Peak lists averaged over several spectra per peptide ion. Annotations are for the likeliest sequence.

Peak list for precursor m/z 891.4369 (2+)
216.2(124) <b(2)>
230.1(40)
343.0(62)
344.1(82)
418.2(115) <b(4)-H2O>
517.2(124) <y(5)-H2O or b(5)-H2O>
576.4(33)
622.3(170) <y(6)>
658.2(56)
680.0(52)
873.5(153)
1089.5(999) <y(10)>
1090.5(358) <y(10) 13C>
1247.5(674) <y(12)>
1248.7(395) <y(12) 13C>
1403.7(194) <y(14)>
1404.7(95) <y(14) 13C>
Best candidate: QSYGVGTPELQSTATSR
Confidence: probable, 90%
Lower-ranked matches: nothing close
Modifications: none; Calculated monoisotopic mass: 1780.8592 Da; Explained intensity: 87%; Order not fixed by the main ion series: Q1-S2, G4-V5, G6-T7, P8-Q11, S12-R17

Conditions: The sample was sourced from Zea mays. These are HCD spectra. Fragment masses are of low resolution, good to about 0.5 m/z.